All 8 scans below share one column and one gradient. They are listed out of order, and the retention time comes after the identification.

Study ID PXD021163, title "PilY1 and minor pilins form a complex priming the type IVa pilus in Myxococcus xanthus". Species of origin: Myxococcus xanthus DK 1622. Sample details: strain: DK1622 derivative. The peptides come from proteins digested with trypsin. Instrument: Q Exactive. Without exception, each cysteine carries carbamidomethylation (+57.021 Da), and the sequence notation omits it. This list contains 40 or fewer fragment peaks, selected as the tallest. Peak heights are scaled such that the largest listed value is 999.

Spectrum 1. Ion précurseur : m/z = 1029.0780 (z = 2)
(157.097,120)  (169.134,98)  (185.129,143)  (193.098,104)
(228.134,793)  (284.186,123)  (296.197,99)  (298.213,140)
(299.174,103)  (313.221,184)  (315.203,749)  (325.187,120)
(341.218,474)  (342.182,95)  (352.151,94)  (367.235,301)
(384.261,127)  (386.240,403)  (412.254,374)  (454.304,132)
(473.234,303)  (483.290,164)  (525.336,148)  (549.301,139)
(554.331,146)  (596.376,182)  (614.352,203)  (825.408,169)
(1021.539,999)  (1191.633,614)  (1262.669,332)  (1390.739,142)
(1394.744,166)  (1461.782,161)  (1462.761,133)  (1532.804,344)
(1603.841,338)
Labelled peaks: y3 315.203 | y4 386.240 | y5 549.301 | y7 825.408 | y9 1021.539 | y11 1191.633 | y12 1262.669 | y13 1390.739 | y14 1461.782 | y15 1532.804 | y16 1603.841 | b2 157.097 | b3 228.134 | b4 341.218 | b5 454.304 | b6 525.336 | b7 596.376 | a4 313.221 | internal AL 185.129 | internal ALL 298.213 | internal GLPV 367.235
Candidate: GVALLAAAQAGLPVFEYAPAK (99%)
Retention time: 66.9 min

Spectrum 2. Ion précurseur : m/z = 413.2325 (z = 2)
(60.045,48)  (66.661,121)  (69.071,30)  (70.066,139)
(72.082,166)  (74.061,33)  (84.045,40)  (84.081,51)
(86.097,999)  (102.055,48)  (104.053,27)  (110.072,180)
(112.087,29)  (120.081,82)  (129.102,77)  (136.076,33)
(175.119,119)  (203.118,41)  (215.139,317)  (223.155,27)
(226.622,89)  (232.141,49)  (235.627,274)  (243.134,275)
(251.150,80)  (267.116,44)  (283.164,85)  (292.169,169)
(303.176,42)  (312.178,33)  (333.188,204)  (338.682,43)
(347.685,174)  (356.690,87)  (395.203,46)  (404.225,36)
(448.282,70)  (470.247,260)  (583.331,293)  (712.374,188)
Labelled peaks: y1 175.119 | y2 232.141 | y3 333.188 | y4 470.247 | y4²⁺ 235.627 | y5 583.331 | y5²⁺ 292.169 | y6 712.374 | y6²⁺ 356.690 | b2 243.134 | y4-H2O²⁺ 226.622 | y5-H2O²⁺ 283.164 | y6-H2O²⁺ 347.685 | a2 215.139 | parent-H2O²⁺ 404.225 | internal LH-CO 223.155 | internal LH 251.150 | T immonium 74.061 | E-H2O immonium 84.045 | L/I immonium 86.097 | E immonium 102.055 | H immonium 110.072 | R-NH3 immonium 112.087
Candidate: IELHTGR (99%)
Retention time: 8.7 min

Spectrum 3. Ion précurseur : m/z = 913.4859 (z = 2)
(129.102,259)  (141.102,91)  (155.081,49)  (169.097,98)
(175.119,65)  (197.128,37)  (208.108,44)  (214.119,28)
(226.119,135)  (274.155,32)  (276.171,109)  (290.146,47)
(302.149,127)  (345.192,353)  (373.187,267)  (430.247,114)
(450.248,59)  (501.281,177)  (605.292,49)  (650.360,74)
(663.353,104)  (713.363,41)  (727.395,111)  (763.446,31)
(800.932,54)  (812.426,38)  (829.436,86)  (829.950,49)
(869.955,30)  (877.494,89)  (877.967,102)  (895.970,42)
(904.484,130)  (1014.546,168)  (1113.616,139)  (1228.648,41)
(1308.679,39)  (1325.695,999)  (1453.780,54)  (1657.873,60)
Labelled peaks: y1 175.119 | y4 450.248 | y6 650.360 | y7 763.446 | y8 877.494 | y9 1014.546 | y10 1113.616 | y11 1228.648 | y12 1325.695 | y12²⁺ 663.353 | y13 1453.780 | y13²⁺ 727.395 | y14²⁺ 800.932 | y15 1657.873 | y15²⁺ 829.436 | y16²⁺ 877.967 | b2 169.097 | b3 226.119 | b4 373.187 | b5 501.281 | b7 713.363 | b8 812.426 | y8-H2O²⁺ 430.247 | y12-NH3 1308.679 | b3-H2O 208.108 | a2 141.102 | a4 345.192 | parent-H2O²⁺ 904.484 | internal PG 155.081 | internal FK 276.171 | internal PGF 302.149
Candidate: APGFKPDVHNITVFAGR (99%)
Retention time: 37.5 min

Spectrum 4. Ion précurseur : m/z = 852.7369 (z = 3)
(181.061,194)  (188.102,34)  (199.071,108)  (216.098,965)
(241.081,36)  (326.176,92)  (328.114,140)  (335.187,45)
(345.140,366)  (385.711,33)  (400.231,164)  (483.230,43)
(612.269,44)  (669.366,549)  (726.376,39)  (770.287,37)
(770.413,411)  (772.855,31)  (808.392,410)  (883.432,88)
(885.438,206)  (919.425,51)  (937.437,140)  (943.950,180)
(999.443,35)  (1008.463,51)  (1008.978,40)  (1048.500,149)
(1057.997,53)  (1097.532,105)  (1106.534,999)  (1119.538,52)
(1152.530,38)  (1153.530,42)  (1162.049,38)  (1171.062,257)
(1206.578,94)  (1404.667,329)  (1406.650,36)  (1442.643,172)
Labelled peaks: y3 400.231 | y6 669.366 | y6²⁺ 335.187 | y7 770.413 | y7²⁺ 385.711 | y8 885.438 | y9 1048.500 | y10 1119.538 | y11 1206.578 | y13 1404.667 | y18²⁺ 943.950 | y19²⁺ 1008.463 | y20²⁺ 1057.997 | y21²⁺ 1106.534 | y22²⁺ 1171.062 | b2 216.098 | b3 345.140 | b8 883.432 | b11 1152.530 | y21-H2O²⁺ 1097.532 | y22-H2O²⁺ 1162.049 | b2-NH3 199.071 | b3-NH3 328.114 | a2 188.102 | b11+i 1153.530
Candidate: SQEPVEGRPGDPTSAYDTPATPQR (99%)
Retention time: 19.6 min

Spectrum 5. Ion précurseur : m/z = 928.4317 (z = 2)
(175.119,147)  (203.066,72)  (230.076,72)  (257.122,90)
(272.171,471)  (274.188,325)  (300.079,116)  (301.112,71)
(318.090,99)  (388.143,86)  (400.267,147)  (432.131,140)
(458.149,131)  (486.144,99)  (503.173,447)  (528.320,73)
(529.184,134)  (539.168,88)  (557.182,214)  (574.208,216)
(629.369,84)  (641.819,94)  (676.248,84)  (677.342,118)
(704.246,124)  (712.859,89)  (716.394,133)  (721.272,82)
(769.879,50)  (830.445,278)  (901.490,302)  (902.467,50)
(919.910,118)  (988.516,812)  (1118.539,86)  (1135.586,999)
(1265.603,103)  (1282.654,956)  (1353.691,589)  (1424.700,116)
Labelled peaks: y1 175.119 | y2 272.171 | y3 400.267 | y4 528.320 | y5 629.369 | y6 716.394 | y7 830.445 | y8 901.490 | y9 988.516 | y10 1135.586 | y11 1282.654 | y11²⁺ 641.819 | y12 1353.691 | y12²⁺ 677.342 | y13 1424.700 | y13²⁺ 712.859 | y14²⁺ 769.879 | b2 203.066 | b3 318.090 | b4 432.131 | b5 503.173 | b6 574.208 | b7 721.272 | y10-NH3 1118.539 | y11-NH3 1265.603 | b3-H2O 300.079 | b5-NH3 486.144 | b6-NH3 557.182 | b7-NH3 704.246 | parent-NH3²⁺ 919.910 | internal DN 230.076 | internal NAA 257.122 | internal DNA 301.112 | internal SDNA 388.143
Candidate: DSDNAAFFSANSTQKPR (99%)
Retention time: 22.9 min

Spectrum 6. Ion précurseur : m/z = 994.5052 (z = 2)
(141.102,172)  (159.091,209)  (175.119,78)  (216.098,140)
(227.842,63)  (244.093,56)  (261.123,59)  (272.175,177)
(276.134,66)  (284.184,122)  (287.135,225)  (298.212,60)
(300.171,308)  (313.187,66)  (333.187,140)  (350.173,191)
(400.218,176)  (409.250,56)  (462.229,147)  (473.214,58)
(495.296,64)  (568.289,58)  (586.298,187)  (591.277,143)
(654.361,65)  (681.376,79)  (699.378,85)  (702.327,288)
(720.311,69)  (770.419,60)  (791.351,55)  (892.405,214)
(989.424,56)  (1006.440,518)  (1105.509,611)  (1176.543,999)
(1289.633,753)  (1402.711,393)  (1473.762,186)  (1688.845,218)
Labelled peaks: y1 175.119 | y3 333.187 | y4 462.229 | y5 591.277 | y6 720.311 | y7 791.351 | y8 892.405 | y9 1006.440 | y10 1105.509 | y11 1176.543 | y12 1289.633 | y13 1402.711 | y14 1473.762 | y16 1688.845 | b2 300.171 | b5 586.298 | b6 699.378 | y9-NH3 989.424 | b5-H2O 568.289 | b6-H2O 681.376 | a2 272.175 | internal SQ 216.098 | internal SQA 287.135 | internal ALL 298.212 | internal QAL 313.187 | internal SQAL 400.218 | internal WSQA 473.214 | W immonium 159.091
Candidate: LWSQALLAVNTAEEEASR (99%)
Retention time: 55.9 min

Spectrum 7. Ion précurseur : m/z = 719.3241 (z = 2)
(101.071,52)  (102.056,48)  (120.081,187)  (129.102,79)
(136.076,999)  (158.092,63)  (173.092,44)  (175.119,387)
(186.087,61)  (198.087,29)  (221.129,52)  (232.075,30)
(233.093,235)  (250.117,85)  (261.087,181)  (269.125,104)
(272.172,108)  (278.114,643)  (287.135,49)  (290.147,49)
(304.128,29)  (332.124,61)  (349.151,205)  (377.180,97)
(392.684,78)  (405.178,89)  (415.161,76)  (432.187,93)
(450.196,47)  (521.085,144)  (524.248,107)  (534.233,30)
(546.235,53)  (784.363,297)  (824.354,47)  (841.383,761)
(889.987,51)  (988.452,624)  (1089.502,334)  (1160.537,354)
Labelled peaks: y1 175.119 | y2 290.147 | y3 377.180 | y4 524.248 | y6 784.363 | y6²⁺ 392.684 | y7 841.383 | y8 988.452 | y9 1089.502 | y10 1160.537 | b2 278.114 | b3 349.151 | b4 450.196 | y1-NH3 158.092 | y7-NH3 824.354 | b2-NH3 261.087 | b3-NH3 332.124 | b4-H2O 432.187 | a2 250.117 | internal AT 173.092 | internal NA 186.087 | internal NAT-H2O 269.125 | internal NAT 287.135 | F immonium 120.081 | Y immonium 136.076
Candidate: YNATFGPYFSDR (99%)
Retention time: 40.3 min

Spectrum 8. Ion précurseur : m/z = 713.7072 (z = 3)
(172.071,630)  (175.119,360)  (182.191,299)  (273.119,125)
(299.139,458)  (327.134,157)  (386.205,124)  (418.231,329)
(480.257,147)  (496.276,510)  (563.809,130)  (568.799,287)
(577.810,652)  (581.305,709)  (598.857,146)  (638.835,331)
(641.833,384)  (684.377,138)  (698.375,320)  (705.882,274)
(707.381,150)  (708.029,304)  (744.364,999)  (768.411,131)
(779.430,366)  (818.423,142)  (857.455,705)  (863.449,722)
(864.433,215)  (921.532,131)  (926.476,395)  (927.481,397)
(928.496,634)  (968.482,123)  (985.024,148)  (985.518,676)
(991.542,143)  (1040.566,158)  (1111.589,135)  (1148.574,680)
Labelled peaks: y1 175.119 | y4 480.257 | y5 581.305 | y6 744.364 | y7 857.455 | y8 985.518 | y9 1148.574 | y10²⁺ 638.835 | b2 172.071 | b8 863.449 | b9 991.542 | b9²⁺ 496.276 | b10²⁺ 577.810 | b11²⁺ 641.833 | b12²⁺ 698.375 | y8-NH3 968.482 | b10-H2O²⁺ 568.799 | parent-NH3³⁺ 708.029
Candidate: GNIGDRIHKYQLYTAFSR (99%)
Retention time: 32.4 min